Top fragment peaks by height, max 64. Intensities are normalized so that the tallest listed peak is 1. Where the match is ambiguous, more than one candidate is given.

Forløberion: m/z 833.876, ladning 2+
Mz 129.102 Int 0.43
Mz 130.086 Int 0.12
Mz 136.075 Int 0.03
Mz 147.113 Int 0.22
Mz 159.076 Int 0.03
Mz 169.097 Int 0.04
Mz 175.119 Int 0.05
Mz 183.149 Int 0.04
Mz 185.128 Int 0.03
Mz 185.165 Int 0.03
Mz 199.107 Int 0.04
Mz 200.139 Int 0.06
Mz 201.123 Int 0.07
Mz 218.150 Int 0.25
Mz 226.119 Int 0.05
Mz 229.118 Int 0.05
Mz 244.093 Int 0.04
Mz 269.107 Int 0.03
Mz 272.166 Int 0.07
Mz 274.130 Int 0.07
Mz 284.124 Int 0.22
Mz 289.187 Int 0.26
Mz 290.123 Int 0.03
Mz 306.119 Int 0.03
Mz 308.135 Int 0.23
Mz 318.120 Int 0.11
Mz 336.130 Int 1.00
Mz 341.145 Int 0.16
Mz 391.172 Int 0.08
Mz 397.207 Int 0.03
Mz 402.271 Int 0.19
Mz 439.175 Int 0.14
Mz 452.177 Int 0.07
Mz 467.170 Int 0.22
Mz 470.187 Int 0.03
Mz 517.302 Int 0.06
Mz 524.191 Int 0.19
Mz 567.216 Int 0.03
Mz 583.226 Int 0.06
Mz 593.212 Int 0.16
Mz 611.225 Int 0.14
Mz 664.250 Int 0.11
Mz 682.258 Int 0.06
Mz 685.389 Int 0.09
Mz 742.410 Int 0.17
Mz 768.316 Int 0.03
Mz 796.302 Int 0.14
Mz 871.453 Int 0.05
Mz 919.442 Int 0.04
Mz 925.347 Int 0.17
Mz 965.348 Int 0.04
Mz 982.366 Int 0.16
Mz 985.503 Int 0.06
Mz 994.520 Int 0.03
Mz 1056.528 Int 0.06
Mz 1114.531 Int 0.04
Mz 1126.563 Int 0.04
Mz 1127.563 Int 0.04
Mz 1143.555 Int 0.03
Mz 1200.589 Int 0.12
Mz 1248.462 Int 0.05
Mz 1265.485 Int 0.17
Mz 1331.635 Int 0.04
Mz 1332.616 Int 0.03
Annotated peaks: {"129.102": "y1-H2O", "130.086": "y1-NH3", "147.113": "y1", "159.076": "internal-SA", "169.097": "internal-PA", "185.128": "internal-IA", "200.139": "y2-H2O", "201.123": "y2-NH3", "218.150": "y2", "226.119": "internal-GPA", "229.118": "internal-DI", "244.093": "internal-NE", "269.107": "internal-HM", "284.124": "internal-EGP", "289.187": "y3", "308.135": "a3", "318.120": "b3-H2O", "336.130": "b3", "341.145": "internal-GPAD", "397.207": "internal-PADI", "402.271": "y4", "439.175": "a4", "467.170": "b4", "517.302": "y5", "524.191": "b5", "567.216": "b12-NH3++", "583.226": "a6", "593.212": "b6-H2O", "611.225": "b6", "664.250": "b7-H2O", "682.258": "b7", "685.389": "y7", "742.410": "y8", "796.302": "b8", "871.453": "y9", "925.347": "b9", "965.348": "b10-NH3", "982.366": "b10", "985.503": "y10", "1056.528": "y11", "1143.555": "y12", "1200.589": "y13", "1248.462": "b13-NH3", "1265.485": "b13", "1331.635": "y14"}
Possible identities:
#1 [Gln->pyro-Glu]-QSHMGSANEGPADIAAK, probability 0.99
Calculated mass: 1665.7417 Da; Matched intensity: 88%; Stretches of unproven order: Q1-H3, P11-A12

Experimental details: Live conidia washed in ammonium bicarbonate, shaved with trypsin for 5 min, filtered and dried; secreted proteins purified by C4 SPE and digested. Nano-RSLC C18 reversed-phase, Q Exactive Plus/HF, positive mode, Top10 DDA with HCD. The sample: organism: Alternaria alternata; material: resting conidia. For digestion, trypsin was used.